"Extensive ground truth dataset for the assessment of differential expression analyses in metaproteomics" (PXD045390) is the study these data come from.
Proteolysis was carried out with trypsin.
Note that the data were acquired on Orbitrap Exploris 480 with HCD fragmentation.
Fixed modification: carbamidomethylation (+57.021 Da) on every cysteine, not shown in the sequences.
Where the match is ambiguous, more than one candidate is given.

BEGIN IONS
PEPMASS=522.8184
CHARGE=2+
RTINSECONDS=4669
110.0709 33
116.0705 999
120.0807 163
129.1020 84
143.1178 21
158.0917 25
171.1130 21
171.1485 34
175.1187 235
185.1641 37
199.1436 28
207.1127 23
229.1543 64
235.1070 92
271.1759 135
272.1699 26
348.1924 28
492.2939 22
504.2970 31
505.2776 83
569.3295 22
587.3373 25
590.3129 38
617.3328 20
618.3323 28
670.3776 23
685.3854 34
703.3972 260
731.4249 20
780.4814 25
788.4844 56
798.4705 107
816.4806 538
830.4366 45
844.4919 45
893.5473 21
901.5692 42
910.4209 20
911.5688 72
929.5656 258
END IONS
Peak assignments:
116.0705	y1 +P
229.1543	y2 +I
590.3129	b6
703.3972	b7 +L
816.4806	b8 +L
929.5656	b9 +I
685.3854	b7-H2O
798.4705	b8-H2O
788.4844	a8
901.5692	a9
Proposed peptides:
1) KTTGTTLLIP (high, 90%)
Molecular formula: C47H85N11O15
Calculated monoisotopic mass: 1043.6227 Da
Explained intensity: 62%
Neutral mass: 1043.622 Da